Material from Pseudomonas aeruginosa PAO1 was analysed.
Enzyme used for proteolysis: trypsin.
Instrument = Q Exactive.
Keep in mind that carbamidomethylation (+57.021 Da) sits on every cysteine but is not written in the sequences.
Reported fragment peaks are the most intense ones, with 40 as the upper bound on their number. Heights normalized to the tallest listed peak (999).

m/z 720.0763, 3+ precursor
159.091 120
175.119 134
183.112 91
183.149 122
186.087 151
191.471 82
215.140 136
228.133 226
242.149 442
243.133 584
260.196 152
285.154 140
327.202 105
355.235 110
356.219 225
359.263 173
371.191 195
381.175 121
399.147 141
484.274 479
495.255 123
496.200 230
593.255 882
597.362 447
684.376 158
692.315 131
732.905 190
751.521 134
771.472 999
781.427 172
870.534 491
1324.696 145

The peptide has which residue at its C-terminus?
K, that is, lysine.

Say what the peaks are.
186.087: GQ internal
215.140: a2+
228.133: QV internal
242.149: LQ internal
243.133: b2+
260.196: y2+
285.154: VGQ internal
327.202: VQV internal
355.235: LQL internal
356.219: b3+
359.263: y3+
371.191: ELQ internal
381.175: PPGE internal
399.147: PGED internal
484.274: b4+
496.200: PPGED internal
593.255: PPPGED internal
597.362: b5+
684.376: y13++
732.905: y14++
771.472: y7+
781.427: y15++
870.534: y8+

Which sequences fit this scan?
LELQLPPPGEDVVGQVQVIK
Reliability: 0.99

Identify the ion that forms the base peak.
m/z 771.472 is labelled y7+, which refers to the last 7 residues (GQVQVIK), charge 1+.

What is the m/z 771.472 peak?
Peak m/z 771.472 -> y7+: the last 7 residues (GQVQVIK), charge 1+.

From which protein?
L,D-TPase catalytic domain-containing protein (PA2854, Q9HZZ0), residues 24 to 43.